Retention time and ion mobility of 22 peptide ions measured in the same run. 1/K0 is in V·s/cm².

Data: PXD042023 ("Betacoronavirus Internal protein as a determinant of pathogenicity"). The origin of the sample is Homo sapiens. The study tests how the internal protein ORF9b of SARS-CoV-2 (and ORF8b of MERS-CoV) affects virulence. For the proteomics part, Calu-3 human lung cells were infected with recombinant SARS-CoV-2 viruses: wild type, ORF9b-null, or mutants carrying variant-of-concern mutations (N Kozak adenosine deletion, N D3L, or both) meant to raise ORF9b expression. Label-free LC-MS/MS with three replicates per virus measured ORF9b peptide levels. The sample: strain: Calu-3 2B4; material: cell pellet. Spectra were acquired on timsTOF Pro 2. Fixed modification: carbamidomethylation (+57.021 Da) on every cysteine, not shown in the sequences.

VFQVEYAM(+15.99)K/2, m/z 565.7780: 25.4 min, 1/K0 0.877
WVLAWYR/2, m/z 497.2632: 43.2 min, 1/K0 0.837
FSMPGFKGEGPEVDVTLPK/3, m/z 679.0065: 42.7 min, 1/K0 0.908
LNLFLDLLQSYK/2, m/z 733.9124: 54.6 min, 1/K0 1.027
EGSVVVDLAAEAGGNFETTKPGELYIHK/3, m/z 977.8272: 43.2 min, 1/K0 1.165
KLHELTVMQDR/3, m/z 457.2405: 17.3 min, 1/K0 0.761
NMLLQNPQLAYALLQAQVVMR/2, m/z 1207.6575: 54.6 min, 1/K0 1.333
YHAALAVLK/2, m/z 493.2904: 22.3 min, 1/K0 0.847
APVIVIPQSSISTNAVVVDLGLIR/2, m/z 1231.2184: 54.1 min, 1/K0 1.344
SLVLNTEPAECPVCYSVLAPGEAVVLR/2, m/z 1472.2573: 50.0 min, 1/K0 1.418
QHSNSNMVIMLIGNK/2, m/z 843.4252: 36.9 min, 1/K0 1.055
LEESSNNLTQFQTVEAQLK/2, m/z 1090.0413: 40.7 min, 1/K0 1.247
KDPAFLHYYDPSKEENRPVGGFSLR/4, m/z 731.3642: 36.1 min, 1/K0 0.961
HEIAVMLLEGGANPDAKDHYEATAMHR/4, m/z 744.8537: 32.9 min, 1/K0 1.008
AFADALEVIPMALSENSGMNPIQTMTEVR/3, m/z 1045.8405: 57.2 min, 1/K0 1.105
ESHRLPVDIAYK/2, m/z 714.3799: 24.6 min, 1/K0 0.983
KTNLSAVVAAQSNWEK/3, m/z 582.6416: 29.8 min, 1/K0 0.919
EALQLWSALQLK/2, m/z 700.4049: 48.9 min, 1/K0 1.001
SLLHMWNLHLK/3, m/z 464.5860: 38.0 min, 1/K0 0.762
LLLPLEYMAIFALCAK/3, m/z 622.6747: 58.5 min, 1/K0 0.900
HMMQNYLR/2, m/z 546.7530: 17.9 min, 1/K0 0.881
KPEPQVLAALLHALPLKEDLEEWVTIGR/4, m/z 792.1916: 54.1 min, 1/K0 0.977